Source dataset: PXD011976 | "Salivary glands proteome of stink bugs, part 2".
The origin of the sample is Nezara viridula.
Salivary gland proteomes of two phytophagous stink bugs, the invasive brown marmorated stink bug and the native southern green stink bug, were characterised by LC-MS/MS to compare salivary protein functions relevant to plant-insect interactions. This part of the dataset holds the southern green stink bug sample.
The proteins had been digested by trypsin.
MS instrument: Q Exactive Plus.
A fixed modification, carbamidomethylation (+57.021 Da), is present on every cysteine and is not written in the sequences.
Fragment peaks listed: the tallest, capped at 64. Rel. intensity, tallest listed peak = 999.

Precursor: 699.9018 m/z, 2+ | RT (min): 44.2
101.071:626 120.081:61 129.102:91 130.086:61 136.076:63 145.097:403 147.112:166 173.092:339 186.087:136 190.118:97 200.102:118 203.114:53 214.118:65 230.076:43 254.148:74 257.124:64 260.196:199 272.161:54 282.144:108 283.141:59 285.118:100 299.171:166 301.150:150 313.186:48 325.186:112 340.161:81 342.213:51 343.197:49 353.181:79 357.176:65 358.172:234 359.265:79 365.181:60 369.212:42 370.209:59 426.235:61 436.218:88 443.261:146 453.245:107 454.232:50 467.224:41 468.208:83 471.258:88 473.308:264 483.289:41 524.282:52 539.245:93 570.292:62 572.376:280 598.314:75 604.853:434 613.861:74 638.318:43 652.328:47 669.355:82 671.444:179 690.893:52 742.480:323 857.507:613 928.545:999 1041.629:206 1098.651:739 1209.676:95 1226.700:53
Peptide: TAQGLADAVVNVIK - almost certain
Modified residues: none | Calculated mass: 1397.7878 Da | Error: +0.9 ppm | Share of listed intensity explained: 82% | Taxon: Nezara viridula | Neutral mass: 1397.789 Da | Stretches of unproven order: T1-A2
Assigned peaks: imm(Q) 101.07; y1-H2O 129.10; y1-NH3 130.09; a2 145.10; y1 147.11; b2 173.09; int(QG) 186.09; int(AQ) 200.10; int(VN) 214.12; int(AQG) 257.12; y2 260.20; b3-H2O 283.14; int(QGL) 299.17; b3 301.15; int(VVN) 313.19; b4-H2O 340.16; int(GLAD) 357.18; b4 358.17; y3 359.27; int(AQGL) 370.21; a5 443.26; b5-H2O 453.25; b5-NH3 454.23; b5 471.26; y4 473.31; b6-H2O 524.28; y5 572.38; y12-H2O++ 604.85; y12++ 613.86; y6 671.44; parent-H2O++ 690.89; y7 742.48; y8 857.51; y9 928.55; y10 1041.63; y11 1098.65; y12-NH3 1209.68; y12 1226.70